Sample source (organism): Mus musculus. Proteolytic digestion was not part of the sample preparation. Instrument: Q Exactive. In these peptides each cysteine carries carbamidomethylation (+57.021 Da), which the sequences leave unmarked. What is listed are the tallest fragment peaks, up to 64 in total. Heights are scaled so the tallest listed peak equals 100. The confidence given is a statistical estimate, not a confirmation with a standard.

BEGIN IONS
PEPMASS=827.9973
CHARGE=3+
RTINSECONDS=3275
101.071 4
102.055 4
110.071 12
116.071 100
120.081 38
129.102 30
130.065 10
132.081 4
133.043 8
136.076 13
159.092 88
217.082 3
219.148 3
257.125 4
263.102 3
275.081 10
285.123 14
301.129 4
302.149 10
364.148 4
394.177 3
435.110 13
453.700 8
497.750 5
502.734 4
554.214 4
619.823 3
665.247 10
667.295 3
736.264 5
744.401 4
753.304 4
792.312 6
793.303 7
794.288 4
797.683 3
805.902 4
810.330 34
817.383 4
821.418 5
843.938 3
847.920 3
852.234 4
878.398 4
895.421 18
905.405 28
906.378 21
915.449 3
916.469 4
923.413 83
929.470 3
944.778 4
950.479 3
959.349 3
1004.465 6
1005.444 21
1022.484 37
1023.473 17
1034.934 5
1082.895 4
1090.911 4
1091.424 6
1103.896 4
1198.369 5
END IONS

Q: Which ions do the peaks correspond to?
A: 101.071 is a1; 110.071 is immonium H; 116.071 is y1; 120.081 is immonium F; 133.043 is immonium C(cam); 159.092 is immonium W; 217.082 is int. DT; 257.125 is b2; 263.102 is int. FD; 275.081 is int. CN; 301.129 is int. NW; 302.149 is y2; 364.148 is int. FDT; 394.177 is b3; 435.110 is int. CNC; 453.700 is b8-17(2+); 502.734 is b9-18(2+); 554.214 is b4; 665.247 is b5-17; 736.264 is y5; 753.304 is b6; 792.312 is b7-18; 793.303 is b7-17; 810.330 is b7; 895.421 is a8; 905.405 is b8-18; 906.378 is b8-17; 923.413 is b8; 1004.465 is b9-18; 1005.444 is b9-17; 1022.484 is b9; 1090.911 is b18(2+)

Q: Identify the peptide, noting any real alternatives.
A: QQHCQAGLVFDTSCNCCNWP
Assignment confidence: confident

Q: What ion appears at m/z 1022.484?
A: m/z 1022.484, ion b9, the first 9 residues (QQHCQAGLV), charge 1+.